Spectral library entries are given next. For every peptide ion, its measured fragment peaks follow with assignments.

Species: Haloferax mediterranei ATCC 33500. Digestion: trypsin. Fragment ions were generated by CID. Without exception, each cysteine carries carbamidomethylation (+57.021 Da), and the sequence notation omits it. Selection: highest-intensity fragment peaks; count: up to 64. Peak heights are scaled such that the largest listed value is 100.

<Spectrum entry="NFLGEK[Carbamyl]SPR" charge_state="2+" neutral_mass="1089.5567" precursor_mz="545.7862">
<mz_array>54.019 84.078 86.096 101.069 120.079 127.086 131.165 147.112 166.053 173.125 183.134 210.025 217.095 234.124 235.124 255.146 262.118 272.173 315.198 316.158 320.044 330.671 346.173 359.200 364.578 375.202 389.712 403.235 415.229 418.971 420.187 423.106 443.495 449.166 471.299 472.198 472.257 476.844 481.758 488.758 489.267 492.412 493.752 509.708 515.792 524.281 528.260 530.308 536.294 536.761 537.242 580.283 637.250 641.328 659.345 673.362 688.317 699.335 716.369 726.268 786.461 802.426 812.430 829.454</mz_array>
<intensity_array>6 7 69 10 15 6 11 13 9 10 7 10 15 66 11 8 100 8 13 7 9 6 10 8 10 32 8 10 19 14 12 5 13 14 6 5 13 14 5 14 13 6 12 6 7 14 15 19 7 16 10 7 8 11 6 14 6 16 72 6 15 7 9 39</intensity_array>
<assignment>"" "" "Imm-L/I" "" "Imm-F" "" "" "" "" "" "" "" "" "a2" "" "y2-NH3" "b2" "y2" "" "" "" "" "" "y3" "" "b3" "" "" "y7^2" "" "" "" "" "" "" "" "" "" "" "y8^2" "" "" "" "" "" "" "" "y4" "" "" "" "" "" "y5-H2O" "y5" "" "" "y6-NH3" "y6" "" "" "" "y7-NH3" "y7"</assignment>
</Spectrum>
Confidence: high, 85%